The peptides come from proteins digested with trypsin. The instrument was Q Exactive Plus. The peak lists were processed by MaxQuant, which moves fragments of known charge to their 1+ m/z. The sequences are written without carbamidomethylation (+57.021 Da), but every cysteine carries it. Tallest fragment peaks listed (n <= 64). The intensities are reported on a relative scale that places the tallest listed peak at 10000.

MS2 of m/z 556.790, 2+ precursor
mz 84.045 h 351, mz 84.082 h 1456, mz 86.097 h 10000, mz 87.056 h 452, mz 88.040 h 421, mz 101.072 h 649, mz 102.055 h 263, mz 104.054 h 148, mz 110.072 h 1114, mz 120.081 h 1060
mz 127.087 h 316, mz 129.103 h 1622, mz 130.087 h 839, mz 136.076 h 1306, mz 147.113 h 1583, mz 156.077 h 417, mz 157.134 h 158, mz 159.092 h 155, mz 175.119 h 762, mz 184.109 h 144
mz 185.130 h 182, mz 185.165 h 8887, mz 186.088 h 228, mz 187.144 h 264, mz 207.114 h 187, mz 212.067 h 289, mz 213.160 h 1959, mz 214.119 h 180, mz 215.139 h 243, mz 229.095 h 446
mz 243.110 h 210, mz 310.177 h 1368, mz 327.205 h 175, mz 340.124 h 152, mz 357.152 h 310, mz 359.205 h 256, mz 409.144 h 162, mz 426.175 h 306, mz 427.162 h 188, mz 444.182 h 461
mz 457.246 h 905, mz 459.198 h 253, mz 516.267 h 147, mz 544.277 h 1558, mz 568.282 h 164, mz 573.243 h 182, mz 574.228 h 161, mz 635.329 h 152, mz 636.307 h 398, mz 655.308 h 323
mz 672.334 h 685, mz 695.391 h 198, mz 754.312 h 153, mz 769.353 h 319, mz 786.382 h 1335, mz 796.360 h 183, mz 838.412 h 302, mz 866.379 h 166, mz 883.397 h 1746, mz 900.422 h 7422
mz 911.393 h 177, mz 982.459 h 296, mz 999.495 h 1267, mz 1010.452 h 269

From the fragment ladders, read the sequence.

Precursor m/z = 556.790, charge = 2+, neutral mass = 1111.565 Da.

y ladder (C-terminus first), start = water + proton (19.018):
y1 147.113: +128.095 = K
y2 310.177: +163.064 = Y
y3 457.246: +147.069 = F
y4 544.277: +87.031 = S
y5 672.334: +128.057 = Q
y6 786.382: +114.048 = N
y7 900.422: +114.040 = N
y8 999.495: +99.073 = V
From the last y ion to the intact peptide (MH+): 113.08 = L/I

Here is the b series, read from the N-terminus and starting from a proton (1.007):
b2 213.160: +212.153 = possibly L/I + V (order not shown)
b3 327.205: +114.045 = N

So the match is LVNNQSFYK, and its mass works out to 1111.566 Da. The ladders do not distinguish L from I.

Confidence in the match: 99%
Ion assignments:
Imm-Q-17: 84.045
Imm-K-17: 84.082
Imm-L/I: 86.097
Imm-N: 87.056
Imm-Q: 101.072
Imm-F: 120.081
y1-18: 129.103
y1-17: 130.087
Imm-Y: 136.076
y1: 147.113
a2: 185.165
b2: 213.160
internal-VN: 214.119
internal-NN: 229.095
internal-NQ: 243.110
y2: 310.177
b3: 327.205
internal-NNQ: 357.152
internal-NNQS: 444.182
y3: 457.246
y4: 544.277
y5-17: 655.308
y5: 672.334
y6-17: 769.353
y6: 786.382
y7-17: 883.397
y7: 900.422
y8-17: 982.459
y8: 999.495